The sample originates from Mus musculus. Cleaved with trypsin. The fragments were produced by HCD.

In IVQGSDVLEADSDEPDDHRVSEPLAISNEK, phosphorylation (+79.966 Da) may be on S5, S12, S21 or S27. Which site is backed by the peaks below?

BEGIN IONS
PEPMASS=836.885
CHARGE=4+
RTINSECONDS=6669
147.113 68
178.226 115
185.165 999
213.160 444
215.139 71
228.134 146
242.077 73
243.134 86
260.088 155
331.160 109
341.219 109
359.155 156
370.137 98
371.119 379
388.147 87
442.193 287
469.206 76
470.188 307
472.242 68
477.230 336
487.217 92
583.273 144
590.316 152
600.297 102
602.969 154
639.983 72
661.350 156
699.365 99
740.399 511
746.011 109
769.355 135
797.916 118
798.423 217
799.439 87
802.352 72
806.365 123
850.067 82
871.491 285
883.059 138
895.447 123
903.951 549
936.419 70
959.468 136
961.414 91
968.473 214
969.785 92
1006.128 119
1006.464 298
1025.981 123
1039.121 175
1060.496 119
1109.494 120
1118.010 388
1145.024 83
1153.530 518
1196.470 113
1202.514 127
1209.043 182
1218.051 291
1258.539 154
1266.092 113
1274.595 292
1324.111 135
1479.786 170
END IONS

Evidence: b6+ at 600.297, y19++ at 1109.494 and y21++ at 1202.514. Fits S12. Does not fit S5. There is a fit between y13++ at 740.399, y16++ at 903.951 and y17++ at 968.473 and S12, and none between y13++ at 740.399, y16++ at 903.951 and y17++ at 968.473 and S21. The ions y4+ at 477.230, y13++ at 740.399 and y16++ at 903.951 fit S12 and not S27. Modified at S12: IVQGSDVLEADS(ph)DEPDDHRVSEPLAISNEK.

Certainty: confident
Ions assigned: a2+ (185.17), y16++ (903.95), y21-H3PO4++ (1153.53), y13++ (740.40), b2+ (213.16), y20-H3PO4++ (1118.01), y4+ (477.23), y23-H3PO4++ (1274.60), y22-H3PO4++ (1218.05), y8+ (871.49), y14++ isotope (798.42), y17++ (968.47), y13+ (1479.79), internal GSDV (359.16), y6+ (661.35), internal GSD (260.09), y16+++ (602.97), y22-NH3++ (1258.54), y5+ (590.32), internal VQ (228.13), b6-NH3+ (583.27), y17-H2O++ (959.47), y24-H3PO4++ (1324.11), y21++ (1202.51), y18++ (1025.98), y16-NH3++ (895.45), y19++ (1109.49), y19-H3PO4++ (1060.50), y14++ (797.92), b3+ (341.22), b6+ (600.30), b7+ (699.37), internal QGSD (388.15), internal LE (243.13), internal GSD-H2O (242.08), internal LE-CO (215.14), y1+ (147.11)